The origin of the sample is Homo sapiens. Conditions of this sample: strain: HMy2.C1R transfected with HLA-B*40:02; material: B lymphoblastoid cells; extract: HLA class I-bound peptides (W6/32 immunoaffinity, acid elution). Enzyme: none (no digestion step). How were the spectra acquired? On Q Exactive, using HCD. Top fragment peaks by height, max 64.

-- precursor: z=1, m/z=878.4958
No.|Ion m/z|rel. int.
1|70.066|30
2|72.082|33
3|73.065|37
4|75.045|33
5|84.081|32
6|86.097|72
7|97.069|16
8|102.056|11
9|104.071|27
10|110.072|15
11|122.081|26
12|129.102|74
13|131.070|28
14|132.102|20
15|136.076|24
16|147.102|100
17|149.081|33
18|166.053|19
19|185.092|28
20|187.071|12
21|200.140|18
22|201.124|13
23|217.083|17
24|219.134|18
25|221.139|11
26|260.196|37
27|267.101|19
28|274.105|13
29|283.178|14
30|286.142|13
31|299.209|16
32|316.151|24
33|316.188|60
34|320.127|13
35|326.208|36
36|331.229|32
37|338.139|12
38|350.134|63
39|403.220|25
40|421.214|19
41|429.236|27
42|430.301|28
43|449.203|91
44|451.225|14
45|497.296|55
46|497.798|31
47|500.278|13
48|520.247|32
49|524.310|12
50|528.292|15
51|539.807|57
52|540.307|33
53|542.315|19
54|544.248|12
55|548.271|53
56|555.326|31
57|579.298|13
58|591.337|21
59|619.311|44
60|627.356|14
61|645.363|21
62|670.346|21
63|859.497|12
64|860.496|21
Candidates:
#1 GEYVVAKL - 99%
Molecular formula: C41H67N9O12
Precursor error: -2.7 ppm
Explained intensity: 29%
Backbone bonds with an ion: 6 of 7
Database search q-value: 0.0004
Neutral mass: 877.489 Da
Order not fixed by the main ion series: G1-E2
Ion assignments:
y1: 132.102
y2: 260.196
y4: 430.301
b2: 187.071
b3: 350.134
b4: 449.203
b5: 548.271
b6: 619.311
VAK internal: 299.209
Imm-V: 72.082
Imm-K-NH3: 84.081
Imm-L/I: 86.097
Imm-E: 102.056
Imm-Y: 136.076
Apparently also in the isolation window: SEVLLATM(ox) (1+, m/z 879.45): y1 166.053, b2 217.083, y2 267.101, b3 316.151, y3 338.139, b4 429.236, y4 451.225, b5 542.315